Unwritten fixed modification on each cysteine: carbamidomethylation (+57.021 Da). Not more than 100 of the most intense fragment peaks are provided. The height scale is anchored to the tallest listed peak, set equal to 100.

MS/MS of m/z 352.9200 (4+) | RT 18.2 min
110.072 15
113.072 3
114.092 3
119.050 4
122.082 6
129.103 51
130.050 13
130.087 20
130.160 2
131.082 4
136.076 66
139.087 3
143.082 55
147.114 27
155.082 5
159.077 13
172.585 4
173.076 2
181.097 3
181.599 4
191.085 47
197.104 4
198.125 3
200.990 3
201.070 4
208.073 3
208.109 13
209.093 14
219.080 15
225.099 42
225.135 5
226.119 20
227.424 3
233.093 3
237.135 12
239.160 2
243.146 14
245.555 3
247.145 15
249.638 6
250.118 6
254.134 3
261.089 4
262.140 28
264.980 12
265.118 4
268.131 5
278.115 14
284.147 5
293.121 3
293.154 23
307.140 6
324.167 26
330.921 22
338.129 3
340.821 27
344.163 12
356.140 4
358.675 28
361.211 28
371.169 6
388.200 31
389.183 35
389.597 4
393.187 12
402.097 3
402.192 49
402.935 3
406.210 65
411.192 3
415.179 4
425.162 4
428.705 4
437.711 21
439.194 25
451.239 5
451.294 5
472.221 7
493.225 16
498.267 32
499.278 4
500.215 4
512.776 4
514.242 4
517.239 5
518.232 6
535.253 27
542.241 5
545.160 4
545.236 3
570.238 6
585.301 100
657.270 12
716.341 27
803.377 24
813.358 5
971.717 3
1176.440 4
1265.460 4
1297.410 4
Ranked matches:
* KNYEASMSHVDK - 0.99
Molecular formula: C59H93N17O21S
Theoretical neutral mass: 1407.6453 Da
Explained intensity: 73%
Cleavages seen: 10 of 11
Protein: Inositol polyphosphate-5-phosphatase A (INPP5A, Q14642)
Protein positions: 59-70
Precursor neutral mass: 1407.651 Da
Fragment assignments:
110.07,imm H
113.07,b2-H2O++
129.10,y1-H2O
130.09,y1-NH3
131.08,int. AS-CO
136.08,imm Y
147.11,y1
159.08,int. AS
191.09,int. SM-CO
197.10,int. SH-CO
201.07,int. SM-H2O
219.08,int. SM
225.10,int. SH
225.14,b2-H2O
226.12,b2-NH3
237.14,int. HV
243.15,b2
249.64,y4++
250.12,int. NY-CO
262.14,y2
268.13,b4++
278.12,int. NY
284.15,y5-H2O++
293.15,y5++
324.17,int. SHV
338.13,int. MSH-H2O
356.14,int. MSH
358.68,y6++
361.21,y3
388.20,b3-H2O
389.18,b3-NH3
393.19,y7-H2O++
402.19,y7++
406.21,b3
428.71,y8-H2O++
437.71,y8++
439.19,int. SHVD
493.23,y9-H2O++
498.27,y4
517.24,b4-H2O
518.23,b4-NH3
535.25,b4
585.30,y5
716.34,y6
803.38,y7

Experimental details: The material is from Homo sapiens. Fragmentation | HCD.